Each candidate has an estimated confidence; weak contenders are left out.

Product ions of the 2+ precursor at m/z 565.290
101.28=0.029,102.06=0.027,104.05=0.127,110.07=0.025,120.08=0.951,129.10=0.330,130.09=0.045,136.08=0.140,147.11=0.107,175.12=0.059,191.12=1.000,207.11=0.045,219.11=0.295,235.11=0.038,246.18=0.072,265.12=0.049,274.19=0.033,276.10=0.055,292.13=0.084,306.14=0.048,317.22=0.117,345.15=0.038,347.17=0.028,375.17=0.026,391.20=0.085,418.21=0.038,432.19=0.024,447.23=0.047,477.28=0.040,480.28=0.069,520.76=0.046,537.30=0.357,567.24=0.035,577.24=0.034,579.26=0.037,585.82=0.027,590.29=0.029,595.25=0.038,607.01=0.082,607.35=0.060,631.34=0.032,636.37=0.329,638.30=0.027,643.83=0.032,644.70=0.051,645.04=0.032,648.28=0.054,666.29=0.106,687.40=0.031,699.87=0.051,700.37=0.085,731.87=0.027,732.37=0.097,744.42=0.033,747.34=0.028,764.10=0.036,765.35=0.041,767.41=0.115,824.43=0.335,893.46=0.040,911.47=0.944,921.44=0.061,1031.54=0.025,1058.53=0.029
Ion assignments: {"y1 +K": 147.11, "y2 +V": 246.18, "y3 +A": 317.22, "y4 +Y": 480.28, "y5 +G": 537.30, "y6 +V": 636.37, "y7 +M": 767.41, "y8 +G": 824.43, "y9 +S": 911.47, "y10 +F": 1058.53, "b2 +AF": 219.11, "b3 +S": 306.14, "y1-H2O": 129.10, "y1-NH3": 130.09, "y9-H2O": 893.46, "y9-H2O++": 447.23, "y10-H2O++": 520.76, "b4-H2O": 345.15, "a2": 191.12, "internal FS-CO": 207.11, "internal FS": 235.11, "internal SGM": 276.10, "internal FSG": 292.13, "internal SGMV": 375.17, "internal VGYA": 391.20, "M immonium": 104.05, "F immonium": 120.08, "Y immonium": 136.08}
Call: AFSGMVGYAVK (0.99)
PTMs: none
Monoisotopic mass: 1128.5638 Da
Cleavages seen: 10 of 10
Taxon: Akkermansia muciniphila
Order not fixed by the main ion series: none

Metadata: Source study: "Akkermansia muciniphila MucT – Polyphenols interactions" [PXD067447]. Sample organism: Akkermansia muciniphila ATCC BAA-835. The study examines how the gut bacterium Akkermansia muciniphila MucT adapts at the proteome level to dietary proanthocyanidins, with attention to iron acquisition and xenosiderophore uptake. Cultures were grown in basal medium with cranberry PACs, grape skin PACs, urolithin A or a vehicle control, in triplicate, and harvested after 12 and 21 hours. Sample conditions: strain: MucT (ATCC BAA-835); material: cells; medium: basal medium; treatment: vehicle control; time: 21 h. Enzymatic digestion was performed using trypsin. The spectra come from Orbitrap Exploris 480, and fragmentation was by HCD.